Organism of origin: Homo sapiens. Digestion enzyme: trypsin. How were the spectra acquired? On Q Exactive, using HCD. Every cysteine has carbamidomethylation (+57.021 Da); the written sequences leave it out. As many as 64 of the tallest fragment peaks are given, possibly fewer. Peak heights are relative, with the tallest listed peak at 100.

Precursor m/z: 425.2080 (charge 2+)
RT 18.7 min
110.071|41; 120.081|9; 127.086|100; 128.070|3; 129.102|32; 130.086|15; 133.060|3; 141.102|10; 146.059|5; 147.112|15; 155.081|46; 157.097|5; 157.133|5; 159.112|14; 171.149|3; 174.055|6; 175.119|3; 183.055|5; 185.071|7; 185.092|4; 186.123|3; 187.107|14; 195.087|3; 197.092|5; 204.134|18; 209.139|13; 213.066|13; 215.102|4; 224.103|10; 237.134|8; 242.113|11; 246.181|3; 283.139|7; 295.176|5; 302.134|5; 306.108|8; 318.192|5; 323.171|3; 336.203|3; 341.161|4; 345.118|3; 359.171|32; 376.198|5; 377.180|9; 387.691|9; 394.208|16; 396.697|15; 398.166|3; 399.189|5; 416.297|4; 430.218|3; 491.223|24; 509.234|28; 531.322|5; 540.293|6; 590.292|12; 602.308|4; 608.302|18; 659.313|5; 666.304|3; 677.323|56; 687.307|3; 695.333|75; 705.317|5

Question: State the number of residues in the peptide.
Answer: The peptide has 8 residues.

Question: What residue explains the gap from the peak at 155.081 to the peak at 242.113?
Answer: The difference is 87.032, which corresponds to serine (S), residue mass 87.032.

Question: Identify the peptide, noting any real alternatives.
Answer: GPSVDW(kyn)GK (prob. 0.90)

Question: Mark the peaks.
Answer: a2 (127.086), y1-H2O (129.102), y1-NH3 (130.086), y1 (147.112), b2 (155.081), internal PS-CO (157.097), internal PS (185.092), y2-H2O (186.123), y2-NH3 (187.107), y2 (204.134), internal VD (215.102), b3-H2O (224.103), b3 (242.113), internal SVD (302.134), internal DW(kyn) (306.108), b4-H2O (323.171), y3-H2O (376.198), y3-NH3 (377.180), y7-H2O++ (387.691), y3 (394.208), y7++ (396.697), internal PSVD (399.189), y4-H2O (491.223), y4 (509.234), y5-H2O (590.292), y5 (608.302), y6-H2O (677.323), y6 (695.333)

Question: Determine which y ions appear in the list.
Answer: y1, y2, y3, y4, y5, y6 and y7.

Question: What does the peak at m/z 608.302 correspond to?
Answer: Assignment for m/z 608.302: y5, i.e. the last 5 residues (VDWGK), charge 1+.

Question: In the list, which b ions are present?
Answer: b2 and b3.